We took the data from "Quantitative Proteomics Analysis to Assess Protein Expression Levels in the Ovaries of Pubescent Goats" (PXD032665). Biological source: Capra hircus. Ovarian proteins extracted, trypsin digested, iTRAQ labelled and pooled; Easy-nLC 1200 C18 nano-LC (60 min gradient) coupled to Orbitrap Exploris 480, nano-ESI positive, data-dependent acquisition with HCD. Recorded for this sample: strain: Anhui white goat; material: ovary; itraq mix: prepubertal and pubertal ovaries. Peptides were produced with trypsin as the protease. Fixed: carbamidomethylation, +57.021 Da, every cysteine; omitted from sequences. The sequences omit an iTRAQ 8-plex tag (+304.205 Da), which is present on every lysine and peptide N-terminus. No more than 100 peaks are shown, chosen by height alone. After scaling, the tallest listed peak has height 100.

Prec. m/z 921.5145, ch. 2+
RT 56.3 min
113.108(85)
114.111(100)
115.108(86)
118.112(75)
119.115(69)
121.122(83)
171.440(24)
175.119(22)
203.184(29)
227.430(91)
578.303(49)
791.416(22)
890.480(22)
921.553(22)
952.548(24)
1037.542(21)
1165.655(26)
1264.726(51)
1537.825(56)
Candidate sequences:
* GTDVNVFTTILTTR (probable, 90%)
Modified residues: only the fixed ones
Formula: C74[13C]7H136N21[15N]O26
Explained intensity: 77%
Backbone bonds with an ion: 6 of 13
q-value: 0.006
Fragment annotation:
  113.108 reporter
  114.111 reporter
  115.108 reporter
  118.112 reporter
  119.115 reporter
  121.122 reporter
  175.119 y(1)
  578.303 b(3)
  791.416 b(5)
  890.480 b(6)
  952.548 y(8)
  1037.542 b(7)
  1165.655 y(10)
  1264.726 y(11)